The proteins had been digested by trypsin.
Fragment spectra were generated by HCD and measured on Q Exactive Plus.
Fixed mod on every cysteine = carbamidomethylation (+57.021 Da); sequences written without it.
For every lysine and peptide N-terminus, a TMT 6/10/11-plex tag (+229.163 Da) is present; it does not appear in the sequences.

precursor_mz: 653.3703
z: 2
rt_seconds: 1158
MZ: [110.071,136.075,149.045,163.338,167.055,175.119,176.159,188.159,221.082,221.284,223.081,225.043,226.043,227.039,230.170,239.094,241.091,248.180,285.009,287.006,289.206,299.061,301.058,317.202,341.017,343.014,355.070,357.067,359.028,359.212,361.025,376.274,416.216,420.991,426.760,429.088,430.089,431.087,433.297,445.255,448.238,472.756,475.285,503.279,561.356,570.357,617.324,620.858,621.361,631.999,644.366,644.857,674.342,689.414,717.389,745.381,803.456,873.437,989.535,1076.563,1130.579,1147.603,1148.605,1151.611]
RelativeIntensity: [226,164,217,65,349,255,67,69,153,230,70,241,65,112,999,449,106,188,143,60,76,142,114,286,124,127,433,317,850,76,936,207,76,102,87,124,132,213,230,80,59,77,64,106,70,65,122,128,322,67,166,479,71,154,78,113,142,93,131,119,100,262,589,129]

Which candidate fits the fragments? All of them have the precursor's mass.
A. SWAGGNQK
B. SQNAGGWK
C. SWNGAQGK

The answer is SWNGAQGK, option C.

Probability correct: 99%
Interpreted peaks: 230.170 -> intact tag, 289.206 -> a1, 317.202 -> b1, 376.274 -> y1, 433.297 -> y2, 475.285 -> a2, 503.279 -> b2, 561.356 -> y3, 617.324 -> b3, 644.366 -> precursor-H2O^2, 644.857 -> precursor-NH3^2, 674.342 -> b4, 689.414 -> y5, 717.389 -> a5, 745.381 -> b5, 803.456 -> y6, 873.437 -> b6, 989.535 -> y7